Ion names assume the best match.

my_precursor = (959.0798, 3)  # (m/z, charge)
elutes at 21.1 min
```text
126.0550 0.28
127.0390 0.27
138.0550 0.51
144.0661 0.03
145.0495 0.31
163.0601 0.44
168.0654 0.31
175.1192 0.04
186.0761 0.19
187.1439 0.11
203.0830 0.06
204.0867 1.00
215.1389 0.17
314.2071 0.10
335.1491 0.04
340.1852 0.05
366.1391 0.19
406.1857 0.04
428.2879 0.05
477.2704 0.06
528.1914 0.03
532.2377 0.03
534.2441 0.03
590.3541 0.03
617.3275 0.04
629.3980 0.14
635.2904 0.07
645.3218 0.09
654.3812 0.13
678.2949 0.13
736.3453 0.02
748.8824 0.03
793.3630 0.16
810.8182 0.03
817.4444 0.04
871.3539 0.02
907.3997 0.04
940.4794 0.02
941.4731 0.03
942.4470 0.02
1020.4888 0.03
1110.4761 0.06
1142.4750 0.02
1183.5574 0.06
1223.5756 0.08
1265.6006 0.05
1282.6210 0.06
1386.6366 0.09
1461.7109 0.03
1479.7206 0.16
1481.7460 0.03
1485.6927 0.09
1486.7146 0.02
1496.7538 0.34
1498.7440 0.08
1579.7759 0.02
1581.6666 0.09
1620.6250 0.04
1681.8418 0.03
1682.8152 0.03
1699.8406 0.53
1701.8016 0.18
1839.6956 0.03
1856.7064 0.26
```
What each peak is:
* 175.1192 = y(1) +R
* 335.1491 = y(2) +C[Carbamidomethyl]
* 406.1857 = y(3) +A
* 534.2441 = y(4) +Q
* 635.2904 = y(5) +T
* 736.3453 = y(6) +T
* 793.3630 = y(7) +G
* 907.3997 = y(8) +N
* 1020.4888 = y(9) +L
* 1183.5574 = y(10) +Y
* 1282.6210 = y(11) +V
* 215.1389 = b(2) +TI
* 314.2071 = b(3) +V
* 477.2704 = b(4) +Y
* 590.3541 = b(5) +L
* 1265.6006 = y(11)-NH3
* 187.1439 = a(2)
* 138.0550 = HexNAc fragment
* 144.0661 = HexNAc fragment
* 168.0654 = HexNAc-2H2O
* 186.0761 = HexNAc-H2O
* 204.0867 = HexNAc
* 366.1391 = HexHexNAc
* 528.1914 = Hex2HexNAc
* 748.8824 = Y0²⁺
* 1496.7538 = Y0
* 1699.8406 = Y1
Top candidate: TIVYLN[Glycan:HexNAc2Hex6]GTTQAC[Carbamidomethyl]R
Estimated probability: 90%
PTMs: an N-glycan of composition HexNAc2Hex6 on N6 and carbamidomethylation on C12; Molecular formula: C115H191N21O61S; Monoisotopic mass: 2874.2210 Da; Precursor mass error: -1.2 ppm; Share of listed intensity explained: 55%; Backbone bonds with an ion: 11 of 12; Observed mass: 2874.218 Da; Residues whose order the peaks leave open: T1-I2

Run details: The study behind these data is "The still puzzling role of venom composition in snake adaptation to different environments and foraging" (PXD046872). The sample: material: venom (pooled per species); extract: in-solution tryptic digest (FASP); setting: wild-caught, Amazon rainforest. Proteolysis was carried out with trypsin. Measured on Orbitrap Exploris 480.